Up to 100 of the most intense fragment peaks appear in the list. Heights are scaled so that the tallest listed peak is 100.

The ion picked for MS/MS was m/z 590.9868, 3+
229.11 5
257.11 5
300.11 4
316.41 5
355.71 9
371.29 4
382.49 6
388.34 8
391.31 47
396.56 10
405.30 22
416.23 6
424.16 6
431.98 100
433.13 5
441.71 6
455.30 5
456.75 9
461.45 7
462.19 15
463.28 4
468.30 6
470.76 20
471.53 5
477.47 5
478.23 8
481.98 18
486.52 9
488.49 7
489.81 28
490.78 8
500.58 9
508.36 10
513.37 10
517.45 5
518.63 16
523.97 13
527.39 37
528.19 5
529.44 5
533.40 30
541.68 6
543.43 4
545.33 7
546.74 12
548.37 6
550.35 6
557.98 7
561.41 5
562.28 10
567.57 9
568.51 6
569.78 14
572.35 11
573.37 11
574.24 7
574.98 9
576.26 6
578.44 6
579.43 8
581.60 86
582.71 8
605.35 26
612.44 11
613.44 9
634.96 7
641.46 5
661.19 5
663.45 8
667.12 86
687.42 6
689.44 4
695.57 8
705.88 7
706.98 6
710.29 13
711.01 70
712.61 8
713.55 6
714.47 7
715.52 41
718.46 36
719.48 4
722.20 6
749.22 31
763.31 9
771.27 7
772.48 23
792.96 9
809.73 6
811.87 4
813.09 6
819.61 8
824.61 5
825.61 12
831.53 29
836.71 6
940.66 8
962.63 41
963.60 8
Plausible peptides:
1. VQTRNPLMLLDEVDK 0.99
Molecular formula: C76H131N21O25S
Precursor error: +2.3 ppm
Intensity explained: 22%
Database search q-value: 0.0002
From protein: Lon protease (lon, A0A1E7YVH2)
Location: 423-437
Species: Acidithiobacillus caldus
Measured neutral mass: 1769.939 Da
Order not shown by the fragments: V1-Q2, T3-L7, E12-D14
Ion assignments:
405.30 → b(7)^2
468.30 → b(4)-NH3
470.76 → b(8)^2
481.98 → y(8)^2 or y(12)^3
527.39 → b(9)^2
574.98 → b(10)-H2O^2
605.35 → y(5)
641.46 → b(11)^2
718.46 → y(6)
719.48 → y(6) M+1
772.48 → y(13)^2
813.09 → b(14)^2
831.53 → y(7)
940.66 → b(8)
962.63 → y(8)
963.60 → y(8) M+1

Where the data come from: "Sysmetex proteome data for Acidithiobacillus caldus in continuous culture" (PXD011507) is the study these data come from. Organism(s): Acidithiobacillus caldus. Recorded for this sample: strain: DSM 8584; genome: GCF_000175575.2; setting: axenic continuous culture, 38 °C; medium: Mackintosh basal salt medium with 5 mM potassium tetrathionate, pH 2.0. For digestion, trypsin was used. Fragmentation by CID; spectra measured on LTQ Orbitrap Elite. MS2 resolution: low (0.5 m/z tolerance).